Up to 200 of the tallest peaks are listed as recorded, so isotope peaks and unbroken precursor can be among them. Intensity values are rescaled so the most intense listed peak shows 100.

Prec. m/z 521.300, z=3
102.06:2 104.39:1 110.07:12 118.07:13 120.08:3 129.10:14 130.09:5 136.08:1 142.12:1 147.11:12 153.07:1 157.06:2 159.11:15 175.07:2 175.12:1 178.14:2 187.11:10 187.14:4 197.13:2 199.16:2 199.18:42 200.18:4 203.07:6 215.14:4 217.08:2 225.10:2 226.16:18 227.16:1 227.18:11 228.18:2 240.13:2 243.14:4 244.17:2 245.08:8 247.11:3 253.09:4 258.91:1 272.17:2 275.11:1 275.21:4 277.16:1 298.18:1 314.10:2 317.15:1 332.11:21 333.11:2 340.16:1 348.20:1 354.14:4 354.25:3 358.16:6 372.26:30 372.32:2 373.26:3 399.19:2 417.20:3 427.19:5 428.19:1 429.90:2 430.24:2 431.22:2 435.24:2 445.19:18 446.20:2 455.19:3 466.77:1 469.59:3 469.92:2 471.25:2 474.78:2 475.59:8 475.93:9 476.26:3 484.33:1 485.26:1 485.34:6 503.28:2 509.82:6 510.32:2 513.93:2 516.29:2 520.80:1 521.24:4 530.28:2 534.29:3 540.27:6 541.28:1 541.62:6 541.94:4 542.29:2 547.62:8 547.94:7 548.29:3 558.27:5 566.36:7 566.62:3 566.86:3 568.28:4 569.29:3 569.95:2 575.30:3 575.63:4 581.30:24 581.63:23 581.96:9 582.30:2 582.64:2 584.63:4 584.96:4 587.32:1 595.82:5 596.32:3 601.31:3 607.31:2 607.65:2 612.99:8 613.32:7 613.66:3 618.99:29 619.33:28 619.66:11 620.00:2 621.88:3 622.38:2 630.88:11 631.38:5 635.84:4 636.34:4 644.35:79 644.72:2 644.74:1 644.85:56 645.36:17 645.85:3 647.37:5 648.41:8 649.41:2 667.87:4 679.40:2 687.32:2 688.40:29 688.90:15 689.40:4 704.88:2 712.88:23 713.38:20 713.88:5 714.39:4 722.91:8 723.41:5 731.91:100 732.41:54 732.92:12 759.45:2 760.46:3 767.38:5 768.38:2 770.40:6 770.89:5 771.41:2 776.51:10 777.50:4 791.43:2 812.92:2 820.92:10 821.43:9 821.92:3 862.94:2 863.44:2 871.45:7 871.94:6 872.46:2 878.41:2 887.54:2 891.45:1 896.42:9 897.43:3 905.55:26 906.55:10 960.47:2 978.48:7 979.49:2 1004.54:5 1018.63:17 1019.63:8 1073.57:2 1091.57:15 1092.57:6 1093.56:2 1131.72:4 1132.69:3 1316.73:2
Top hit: VSDELIEKYLPKK
Match confidence: 0.99
Elemental formula: C72H120N16O22
Monoisotopic mass: 1560.8763 Da
Intensity explained: 57%
Protein's organism: Methanococcus maripaludis
Observed mass: 1560.878 Da
Order taken from the database: none
Fragment ions: 147.11: y1 | 275.21: y2 | 372.26: y3 | 485.34: y4 | 648.41: y5 | 776.51: y6 | 905.55: y7 | 1018.63: y8 | 509.82: y8(2+) | 1131.72: y9 | 566.36: y9(2+) | 630.88: y10(2+) | 688.40: y11(2+) | 731.91: y12(2+) | 187.11: b2 | 595.82: b10(2+) | 644.35: b11(2+) | 129.10: y1-18 | 130.09: y1-17 | 354.25: y3-18 | 887.54: y7-18 | 621.88: y10-18(2+) | 622.38: y10-17(2+) | 679.40: y11-18(2+) | 722.91: y12-18(2+) | 159.11: a2 | 175.07: internal-SD-28 | 199.18: internal-LI-28 | 203.07: internal-SD | 215.14: internal-EL-28 | 217.08: internal-DE-28 | 226.16: internal-PK | 227.18: internal-LI | 243.14: internal-EL | 245.08: internal-DE | 314.10: internal-SDE-18 | 332.11: internal-SDE | 358.16: internal-DEL | 445.19: internal-SDEL | 471.25: internal-DELI | 485.26: internal-ELIE | 534.29: internal-IEKY | 102.06: immonium E | 136.08: immonium Y | 200.18: internal-LI-28 isotope | 227.16: internal-PK isotope | 228.18: internal-LI isotope | 333.11: internal-SDE isotope | 373.26: y3 isotope | 446.20: internal-SDEL isotope | 596.32: b10(2+) isotope | 631.38: y10(2+) isotope | 644.85: b11(2+) isotope | 645.36: b11(2+) 2nd isotope | 645.85: b11(2+) 3rd isotope | 649.41: y5 isotope | 688.90: y11(2+) isotope | 689.40: y11(2+) 2nd isotope | 723.41: y12-18(2+) isotope | 732.41: y12(2+) isotope | 732.92: y12(2+) 2nd isotope | 906.55: y7 isotope | 1019.63: y8 isotope

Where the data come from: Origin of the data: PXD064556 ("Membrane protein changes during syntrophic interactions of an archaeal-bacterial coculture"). Species listed for the study: Nitratidesulfovibrio vulgaris str. Hildenborough and Methanococcus maripaludis S2. The sample: treatment: monoculture; material: whole cells; medium: CCMA medium, anaerobic, 37 °C; time: stationary phase. The peptides result from digestion with trypsin. Fragmentation was carried out by HCD, with Orbitrap Exploris 480 as the instrument.